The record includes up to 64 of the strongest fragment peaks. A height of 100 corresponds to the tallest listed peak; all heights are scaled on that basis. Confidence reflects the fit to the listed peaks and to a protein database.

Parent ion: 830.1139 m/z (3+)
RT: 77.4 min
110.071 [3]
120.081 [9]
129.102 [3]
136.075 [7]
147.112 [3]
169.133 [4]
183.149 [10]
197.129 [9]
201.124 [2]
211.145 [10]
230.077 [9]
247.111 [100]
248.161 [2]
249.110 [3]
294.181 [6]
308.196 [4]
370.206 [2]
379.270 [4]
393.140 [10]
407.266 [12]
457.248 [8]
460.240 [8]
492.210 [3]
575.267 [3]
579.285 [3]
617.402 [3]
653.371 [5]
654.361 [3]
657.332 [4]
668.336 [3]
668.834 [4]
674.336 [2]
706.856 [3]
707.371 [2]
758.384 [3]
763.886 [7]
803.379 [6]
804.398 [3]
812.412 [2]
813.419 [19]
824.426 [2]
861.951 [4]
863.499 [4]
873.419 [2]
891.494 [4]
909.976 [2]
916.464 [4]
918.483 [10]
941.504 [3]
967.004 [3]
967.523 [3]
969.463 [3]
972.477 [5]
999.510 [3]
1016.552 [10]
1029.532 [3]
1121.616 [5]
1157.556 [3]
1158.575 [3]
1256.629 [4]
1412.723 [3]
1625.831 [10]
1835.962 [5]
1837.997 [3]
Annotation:
247.111 → y2
457.248 → y4
653.371 → y6
863.499 → y8
758.384 → b6
873.419 → b7
972.477 → b8
1157.556 → b10
579.285 → b10(2+)
1256.629 → b11
657.332 → b12(2+)
1412.723 → b13
706.856 → b13(2+)
763.886 → b14(2+)
1625.831 → b15
813.419 → b15(2+)
861.951 → b16(2+)
1835.962 → b17
918.483 → b17(2+)
967.004 → b18(2+)
1016.552 → b19(2+)
1121.616 → b21(2+)
909.976 → b17-NH3(2+)
824.426 → precursor-NH3(3+)
169.133 → internal VP-CO
183.149 → internal PI-CO
197.129 → internal VP
211.145 → internal PI
294.181 → internal PVP
308.196 → internal PIP
370.206 → internal VGVN
407.266 → internal VPIP
617.402 → internal PIPVPL
110.071 → imm H
136.075 → imm Y
Interpretation: KYTHEVDVGQVGVNVPIPVPLPM
How sure: 99%
Next best: none close
PTMs: none | Precursor error: +0.1 ppm | Specificity: one end was not made by the enzyme | Order taken from the database: K1-V6, G9-Q10, P20-L21, P22-M23

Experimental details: Sample origin: Scophthalmus maximus. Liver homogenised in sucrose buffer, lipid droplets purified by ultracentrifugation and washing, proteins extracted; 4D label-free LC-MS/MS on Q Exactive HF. Sample details: material: liver lipid droplets; time: 48 hours post-injection; treatment: PBS injection (control). The digest was prepared with trypsin. Tandem mass spectra were obtained on Q Exactive HF by means of HCD fragmentation.